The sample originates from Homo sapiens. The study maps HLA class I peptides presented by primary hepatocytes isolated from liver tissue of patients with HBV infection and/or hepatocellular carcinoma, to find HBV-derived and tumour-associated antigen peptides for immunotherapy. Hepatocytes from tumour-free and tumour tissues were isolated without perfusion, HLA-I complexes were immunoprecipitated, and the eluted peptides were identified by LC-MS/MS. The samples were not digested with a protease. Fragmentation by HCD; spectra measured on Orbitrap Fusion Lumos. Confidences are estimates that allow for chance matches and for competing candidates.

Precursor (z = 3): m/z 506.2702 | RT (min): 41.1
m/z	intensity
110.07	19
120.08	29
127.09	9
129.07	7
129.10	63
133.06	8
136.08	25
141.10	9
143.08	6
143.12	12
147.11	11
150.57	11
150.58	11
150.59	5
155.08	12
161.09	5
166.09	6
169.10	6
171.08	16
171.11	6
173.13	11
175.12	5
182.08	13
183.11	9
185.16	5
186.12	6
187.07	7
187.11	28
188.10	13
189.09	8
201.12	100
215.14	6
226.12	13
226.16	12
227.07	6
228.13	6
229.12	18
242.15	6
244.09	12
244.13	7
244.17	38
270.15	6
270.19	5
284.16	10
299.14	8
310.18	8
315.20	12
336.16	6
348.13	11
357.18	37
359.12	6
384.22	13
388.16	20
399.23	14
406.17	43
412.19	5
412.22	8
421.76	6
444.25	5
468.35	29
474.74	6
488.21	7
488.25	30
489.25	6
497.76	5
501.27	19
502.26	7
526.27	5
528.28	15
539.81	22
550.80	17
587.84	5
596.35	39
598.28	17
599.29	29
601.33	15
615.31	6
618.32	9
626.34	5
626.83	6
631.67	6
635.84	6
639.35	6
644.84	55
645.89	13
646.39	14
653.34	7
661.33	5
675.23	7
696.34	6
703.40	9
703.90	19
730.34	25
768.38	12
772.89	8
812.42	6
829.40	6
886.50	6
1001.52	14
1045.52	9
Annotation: y1 = 147.11, y2 = 244.17, y3 = 315.20, y8 = 886.50, y9 = 1001.52, y9++ = 501.27, y10++ = 550.80, y11++ = 601.33, y12++ = 644.84, b2 = 229.12, y1-H2O = 129.10, y2-H2O = 226.16, y12-H2O++ = 635.84, a2 = 201.12
Candidate: DLSTVDKDQSIAPK, 90%
Molecular formula: C64H109N17O25
Calculated monoisotopic mass: 1515.7781 Da
Share of listed intensity explained: 28%
Bond coverage: 8 of 13
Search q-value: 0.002
Taxon: Homo sapiens
Observed mass: 1515.789 Da
Order not shown by the fragments: D1-L2, K7-I11